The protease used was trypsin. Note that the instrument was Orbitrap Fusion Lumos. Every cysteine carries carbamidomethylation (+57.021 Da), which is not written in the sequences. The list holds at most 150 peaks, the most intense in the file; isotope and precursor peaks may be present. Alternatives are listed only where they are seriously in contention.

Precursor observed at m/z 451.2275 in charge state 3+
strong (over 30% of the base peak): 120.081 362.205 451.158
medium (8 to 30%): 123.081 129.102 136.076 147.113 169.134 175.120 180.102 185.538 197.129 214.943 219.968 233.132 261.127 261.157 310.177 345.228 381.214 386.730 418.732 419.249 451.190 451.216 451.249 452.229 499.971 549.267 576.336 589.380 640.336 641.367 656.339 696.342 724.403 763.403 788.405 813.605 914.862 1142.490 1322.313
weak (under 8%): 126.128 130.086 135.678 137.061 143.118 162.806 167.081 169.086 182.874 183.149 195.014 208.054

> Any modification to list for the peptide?
Nope.

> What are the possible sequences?
* KEQYFFFTNK (almost certain, 99%)

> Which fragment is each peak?
147.113 [y1] | 261.157 [y2] | 362.205 [y3] | 656.339 [y5] | 549.267 [b4] | 696.342 [b5] | 129.102 [y1-H2O] | 130.086 [y1-NH3] | 120.081 [imm(F)] | 136.076 [imm(Y)]

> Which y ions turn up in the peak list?
y1, y2, y3 and y5.

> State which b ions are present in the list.
b4 and b5.

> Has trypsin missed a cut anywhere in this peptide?
Uncut after K1; total 1.